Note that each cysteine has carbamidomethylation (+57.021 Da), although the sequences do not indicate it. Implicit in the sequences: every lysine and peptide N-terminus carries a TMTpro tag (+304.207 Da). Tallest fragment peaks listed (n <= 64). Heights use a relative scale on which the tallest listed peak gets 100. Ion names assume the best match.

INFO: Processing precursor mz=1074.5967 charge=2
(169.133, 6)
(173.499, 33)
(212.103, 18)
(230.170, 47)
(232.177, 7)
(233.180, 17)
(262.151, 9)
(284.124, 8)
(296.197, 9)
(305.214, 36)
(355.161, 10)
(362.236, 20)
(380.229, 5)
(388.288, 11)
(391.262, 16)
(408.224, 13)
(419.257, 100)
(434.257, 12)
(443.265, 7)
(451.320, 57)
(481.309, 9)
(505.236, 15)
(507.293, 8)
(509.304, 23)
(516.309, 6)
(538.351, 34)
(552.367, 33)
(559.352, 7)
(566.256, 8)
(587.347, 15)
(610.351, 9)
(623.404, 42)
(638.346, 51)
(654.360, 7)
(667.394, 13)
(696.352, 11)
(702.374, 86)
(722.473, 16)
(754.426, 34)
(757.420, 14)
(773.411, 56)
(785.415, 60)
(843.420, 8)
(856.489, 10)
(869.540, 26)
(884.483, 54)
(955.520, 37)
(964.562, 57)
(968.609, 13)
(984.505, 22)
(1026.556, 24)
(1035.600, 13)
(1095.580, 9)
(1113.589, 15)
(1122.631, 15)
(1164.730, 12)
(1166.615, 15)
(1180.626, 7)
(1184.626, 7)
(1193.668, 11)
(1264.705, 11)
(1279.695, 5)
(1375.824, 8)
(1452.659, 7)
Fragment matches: 451.320 (y1+ +K) | 538.351 (y2+ +S) | 667.394 (y3+ +E) | 754.426 (y4+ +S) | 964.562 (y6+ +PI) | 1035.600 (y7+ +A) | 1122.631 (y8+ +S) | 1193.668 (y9+ +A) | 1264.705 (y10+ +A) | 362.236 (b1+ +G) | 509.304 (b2+ +F) | 638.346 (b3+ +E) | 785.415 (b4+ +F) | 884.483 (b5+ +V) | 955.520 (b6+ +A) | 1026.556 (b7+ +A) | 1113.589 (b8+ +S) | 1184.626 (b9+ +A) | 1095.580 (b8-H2O+) | 1166.615 (b9-H2O+) | 481.309 (a2+) | 610.351 (a3+) | 757.420 (a4+) | 856.489 (a5+) | 305.214 (whole tag)
Candidate: GFEFVAASAPISESK
Reliability: secure
PTMs: only the fixed ones
Precursor mass error: +1.3 ppm
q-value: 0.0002
Species: Rattus norvegicus
Measured neutral mass: 2147.179 Da

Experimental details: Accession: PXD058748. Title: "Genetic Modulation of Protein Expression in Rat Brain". The sample was prepared from Rattus norvegicus. Conditions of this sample: material: whole brain. Peptides were produced with trypsin as the protease. Fragmentation was carried out by HCD, with Orbitrap Fusion as the instrument.